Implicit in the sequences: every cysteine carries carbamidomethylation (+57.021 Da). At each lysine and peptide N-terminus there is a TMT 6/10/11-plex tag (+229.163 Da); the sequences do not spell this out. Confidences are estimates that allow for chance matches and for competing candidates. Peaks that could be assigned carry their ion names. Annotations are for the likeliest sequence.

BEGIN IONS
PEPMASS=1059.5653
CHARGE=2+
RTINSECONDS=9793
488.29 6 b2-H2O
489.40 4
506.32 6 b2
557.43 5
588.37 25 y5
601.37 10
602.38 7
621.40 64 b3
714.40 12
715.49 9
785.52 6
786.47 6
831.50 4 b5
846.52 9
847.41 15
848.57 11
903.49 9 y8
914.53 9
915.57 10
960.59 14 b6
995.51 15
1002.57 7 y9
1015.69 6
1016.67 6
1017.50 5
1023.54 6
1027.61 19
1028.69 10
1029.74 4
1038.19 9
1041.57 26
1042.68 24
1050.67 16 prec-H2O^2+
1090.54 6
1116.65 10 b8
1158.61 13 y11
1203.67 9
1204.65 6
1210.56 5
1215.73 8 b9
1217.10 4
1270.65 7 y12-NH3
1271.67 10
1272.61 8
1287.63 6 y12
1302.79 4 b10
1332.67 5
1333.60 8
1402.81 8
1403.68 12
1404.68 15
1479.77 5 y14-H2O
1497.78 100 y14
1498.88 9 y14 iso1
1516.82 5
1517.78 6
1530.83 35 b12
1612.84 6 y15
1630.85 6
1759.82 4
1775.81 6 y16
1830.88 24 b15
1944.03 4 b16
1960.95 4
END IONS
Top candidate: LYDPLEGVVSIDGQDIR
Reliability: 99%
PTMs: only the fixed ones
Monoisotopic mass: 2117.1207 Da
Precursor mass error: -2.2 ppm
Bonds covered: 11 of 16
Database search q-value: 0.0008
Measured neutral mass: 2117.116 Da

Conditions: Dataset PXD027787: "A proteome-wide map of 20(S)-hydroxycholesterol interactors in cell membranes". This sample is of Mus musculus origin. The protease used was trypsin. For these spectra the fragmentation method was CID. Low-resolution MS/MS; allow 0.5 m/z on fragment masses.